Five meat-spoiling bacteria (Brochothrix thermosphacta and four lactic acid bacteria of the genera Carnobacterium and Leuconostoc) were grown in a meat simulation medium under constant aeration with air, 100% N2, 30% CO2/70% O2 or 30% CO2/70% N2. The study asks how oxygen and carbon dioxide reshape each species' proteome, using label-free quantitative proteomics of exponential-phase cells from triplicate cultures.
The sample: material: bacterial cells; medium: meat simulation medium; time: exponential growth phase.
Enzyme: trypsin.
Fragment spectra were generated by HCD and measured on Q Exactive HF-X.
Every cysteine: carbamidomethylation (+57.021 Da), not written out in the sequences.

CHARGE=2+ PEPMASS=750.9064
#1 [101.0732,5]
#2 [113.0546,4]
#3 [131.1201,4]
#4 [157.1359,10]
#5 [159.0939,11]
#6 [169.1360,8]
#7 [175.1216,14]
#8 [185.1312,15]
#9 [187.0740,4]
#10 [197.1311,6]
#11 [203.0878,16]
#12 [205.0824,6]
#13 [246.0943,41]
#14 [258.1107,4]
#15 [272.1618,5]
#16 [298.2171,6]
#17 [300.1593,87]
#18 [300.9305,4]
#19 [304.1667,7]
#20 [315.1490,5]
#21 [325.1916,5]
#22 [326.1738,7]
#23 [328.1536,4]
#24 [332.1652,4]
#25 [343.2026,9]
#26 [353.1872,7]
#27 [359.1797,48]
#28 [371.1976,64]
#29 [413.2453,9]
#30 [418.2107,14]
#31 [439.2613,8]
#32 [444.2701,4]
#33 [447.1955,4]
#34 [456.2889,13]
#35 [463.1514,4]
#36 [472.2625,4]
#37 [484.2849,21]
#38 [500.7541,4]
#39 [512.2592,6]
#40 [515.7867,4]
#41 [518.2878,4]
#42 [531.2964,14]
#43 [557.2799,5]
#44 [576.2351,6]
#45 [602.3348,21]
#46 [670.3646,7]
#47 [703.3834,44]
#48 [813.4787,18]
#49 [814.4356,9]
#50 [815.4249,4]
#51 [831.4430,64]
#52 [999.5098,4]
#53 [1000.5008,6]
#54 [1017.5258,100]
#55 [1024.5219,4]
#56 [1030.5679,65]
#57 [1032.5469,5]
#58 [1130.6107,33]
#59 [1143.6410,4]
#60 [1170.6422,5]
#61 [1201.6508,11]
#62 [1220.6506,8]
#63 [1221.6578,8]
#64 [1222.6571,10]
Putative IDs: {"ADLALWQTALNER": "99%"}
Mods: none
Elemental formula: C66H105N19O21
Precursor error: +16.7 ppm
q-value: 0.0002
Stretches of unproven order: A1-D2
Interpreted peaks: 101.07 (Q immonium) | 157.14 (int. LA-CO) | 159.09 (W immonium) | 175.12 (y1) | 185.13 (int. LA) | 187.07 (b2) | 272.16 (a3) | 298.22 (int. LAL) | 300.16 (b3) | 304.17 (y2) | 315.15 (int. WQ) | 343.20 (a4) | 353.19 (b4-H2O) | 371.20 (b4) | 413.25 (int. DLAL) | 418.21 (y3) | 456.29 (a5) | 484.28 (b5) | 500.75 (y8-NH3^2) | 531.30 (y4) | 602.33 (y5) | 670.36 (b6) | 703.38 (y6) | 831.44 (y7) | 999.51 (y8-H2O) | 1000.50 (y8-NH3) | 1017.53 (y8) | 1130.61 (y9) | 1201.65 (y10)